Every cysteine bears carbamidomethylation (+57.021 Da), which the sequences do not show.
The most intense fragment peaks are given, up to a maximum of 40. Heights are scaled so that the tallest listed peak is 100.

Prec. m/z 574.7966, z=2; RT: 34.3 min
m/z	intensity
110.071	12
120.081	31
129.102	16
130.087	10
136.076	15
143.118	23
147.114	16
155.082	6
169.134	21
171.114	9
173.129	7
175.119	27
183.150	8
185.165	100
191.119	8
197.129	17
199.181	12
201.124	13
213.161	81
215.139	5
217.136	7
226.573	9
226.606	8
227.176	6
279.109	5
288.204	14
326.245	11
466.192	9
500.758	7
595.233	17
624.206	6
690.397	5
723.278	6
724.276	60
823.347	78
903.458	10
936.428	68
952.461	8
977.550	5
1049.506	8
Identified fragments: {"y1 +R": 175.119, "y3 +CM": 466.192, "y4 +E": 595.233, "y5 +E": 724.276, "y6 +V": 823.347, "y7 +I": 936.428, "y8 +L": 1049.506, "b2 +VL": 213.161, "b3 +I": 326.245, "a2": 185.165, "LI-CO internal": 199.181, "LI internal": 227.176}
Peptide call: VLIVEECMR
Confidence in the match: 0.99
Could also be: nothing close
Molecular formula: C48H85N13O15S2
Calculated monoisotopic mass: 1147.5730 Da
Cleavages seen: 7 of 8
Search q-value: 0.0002

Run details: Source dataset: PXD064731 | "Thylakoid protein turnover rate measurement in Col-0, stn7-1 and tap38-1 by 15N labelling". The analysed material came from Arabidopsis thaliana. Sample details: strain: Col-0; genotype: wild type; treatment: 15N metabolic labelling. The peptides result from digestion with trypsin. Instrument: Orbitrap Exploris 240; fragmentation: HCD.